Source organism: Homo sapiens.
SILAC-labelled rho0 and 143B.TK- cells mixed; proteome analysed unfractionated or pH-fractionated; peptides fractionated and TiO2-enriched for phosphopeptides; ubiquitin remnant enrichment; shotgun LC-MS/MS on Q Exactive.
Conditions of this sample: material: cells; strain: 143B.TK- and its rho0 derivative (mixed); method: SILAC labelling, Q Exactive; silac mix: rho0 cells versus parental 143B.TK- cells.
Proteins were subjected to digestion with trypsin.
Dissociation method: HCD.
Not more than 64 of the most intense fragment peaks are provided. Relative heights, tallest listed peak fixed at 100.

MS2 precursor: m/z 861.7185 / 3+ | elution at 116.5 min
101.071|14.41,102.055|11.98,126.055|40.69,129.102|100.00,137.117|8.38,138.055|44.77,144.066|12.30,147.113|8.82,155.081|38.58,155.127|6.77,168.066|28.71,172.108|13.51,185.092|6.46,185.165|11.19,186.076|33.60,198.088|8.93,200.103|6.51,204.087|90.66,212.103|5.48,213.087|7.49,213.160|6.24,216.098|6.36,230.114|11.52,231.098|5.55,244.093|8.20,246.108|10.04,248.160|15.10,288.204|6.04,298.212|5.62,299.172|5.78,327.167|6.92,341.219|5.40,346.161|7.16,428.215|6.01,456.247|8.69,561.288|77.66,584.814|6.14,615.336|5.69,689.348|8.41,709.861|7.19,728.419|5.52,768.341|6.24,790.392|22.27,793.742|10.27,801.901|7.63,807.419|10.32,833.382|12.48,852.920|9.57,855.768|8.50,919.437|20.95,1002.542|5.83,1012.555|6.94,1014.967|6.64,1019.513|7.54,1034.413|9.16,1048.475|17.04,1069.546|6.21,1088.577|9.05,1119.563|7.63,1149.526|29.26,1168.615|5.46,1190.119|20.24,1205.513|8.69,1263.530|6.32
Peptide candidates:
1. (+43.01)-KPFMLDEEGDTQTEETQPSETK (fairly confident)
Monoisotopic mass: 2582.1330 Da
Explained intensity: 38%
Protein match: Eukaryotic translation initiation factor 2 subunit 2 (EIF2S2, P20042)
Position in protein: 21-42
Species: Homo sapiens
Observed mass: 2582.134 Da
Fragment ions: Q immonium 101.071; E immonium 102.055; y1-H2O 129.102; y1 147.113; b1 172.108; b3-NH3++ 200.103; y2 248.160; internal TQP 327.167; y5 561.288; y6 689.348; b13++ 768.341; y7 790.392; y8 919.437; y9 1048.475; y10 1149.526; b10 1205.513